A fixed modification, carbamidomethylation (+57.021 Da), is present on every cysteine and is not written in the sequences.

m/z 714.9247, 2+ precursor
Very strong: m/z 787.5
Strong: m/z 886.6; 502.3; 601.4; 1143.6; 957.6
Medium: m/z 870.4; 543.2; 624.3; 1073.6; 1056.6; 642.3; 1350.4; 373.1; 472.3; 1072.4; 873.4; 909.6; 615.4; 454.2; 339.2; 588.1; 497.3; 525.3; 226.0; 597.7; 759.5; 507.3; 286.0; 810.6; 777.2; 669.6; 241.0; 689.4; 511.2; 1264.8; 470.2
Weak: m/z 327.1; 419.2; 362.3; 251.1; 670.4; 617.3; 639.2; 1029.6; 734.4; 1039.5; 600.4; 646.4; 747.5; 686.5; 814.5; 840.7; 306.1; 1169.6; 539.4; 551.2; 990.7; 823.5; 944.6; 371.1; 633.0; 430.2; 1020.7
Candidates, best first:
* TAIADAVSVVELLK (prob. 0.99)
Mods: none; Calculated mass: 1427.8235 Da; Mass error: +7.9 ppm; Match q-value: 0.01; Protein: Alba family protein (CGC20_17395, A0A3Q8I9F4); Residues: 44-57; Organism: Leishmania donovani; Neutral mass: 1427.835 Da; Peptide ends: one end was not made by the enzyme; Stretches of unproven order: T1-I3, A4-D5, S8-V9, L13-K14
Fragment matches:
339.2: b4-18
454.2: b5-18
472.3: b5
502.3: y4
525.3: b6-18
543.2: b6
601.4: y5
624.3: b7-18
642.3: b7
787.5: y7
886.6: y8
909.6: b10-18
957.6: y9
1056.6: b11
1143.6: y11
1169.6: b12
1264.8: b13-18

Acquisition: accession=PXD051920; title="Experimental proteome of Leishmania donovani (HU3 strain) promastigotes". Origin (species): Leishmania donovani. Recorded for this sample: strain: HU3; material: promastigote cells; time: mid-logarithmic growth phase; medium: RPMI with 10% fetal bovine serum and hemin. The sample was digested using trypsin. These spectra were measured on LTQ Orbitrap Velos. MS2 resolution: low (0.5 m/z tolerance).